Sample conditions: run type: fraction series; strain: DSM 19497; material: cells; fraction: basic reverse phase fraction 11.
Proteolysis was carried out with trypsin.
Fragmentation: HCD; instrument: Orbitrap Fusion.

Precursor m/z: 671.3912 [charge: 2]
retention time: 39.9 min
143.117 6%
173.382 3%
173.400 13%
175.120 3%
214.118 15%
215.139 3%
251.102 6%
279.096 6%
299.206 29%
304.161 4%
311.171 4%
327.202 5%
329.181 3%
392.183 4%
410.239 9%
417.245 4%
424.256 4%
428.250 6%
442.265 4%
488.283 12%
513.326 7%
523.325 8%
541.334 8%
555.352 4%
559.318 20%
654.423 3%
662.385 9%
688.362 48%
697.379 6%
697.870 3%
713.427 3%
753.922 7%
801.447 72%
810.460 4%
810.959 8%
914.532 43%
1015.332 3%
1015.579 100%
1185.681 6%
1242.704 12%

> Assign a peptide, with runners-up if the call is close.
VGGITLLEAAIER - 0.99

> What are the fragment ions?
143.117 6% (?)
173.382 3% (?)
173.400 13% (?)
175.120 3% (y1+)
214.118 15% (b3+)
215.139 3% (int. IT)
251.102 6% (?)
279.096 6% (?)
299.206 29% (a4+)
304.161 4% (y2+)
311.171 4% (?)
327.202 5% (b4+)
329.181 3% (int. GGIT)
392.183 4% (?)
410.239 9% (b5-H2O+)
417.245 4% (y3+)
424.256 4% (?)
428.250 6% (b5+)
442.265 4% (?)
488.283 12% (y4+)
513.326 7% (?)
523.325 8% (b6-H2O+)
541.334 8% (b6+)
555.352 4% (?)
559.318 20% (y5+)
654.423 3% (b7+)
662.385 9% (p-H2O++)
688.362 48% (y6+)
697.379 6% (?)
697.870 3% (?)
713.427 3% (?)
753.922 7% (?)
801.447 72% (y7+)
810.460 4% (?)
810.959 8% (?)
914.532 43% (y8+)
1015.332 3% (?)
1015.579 100% (y9+)
1185.681 6% (y11+)
1242.704 12% (y12+)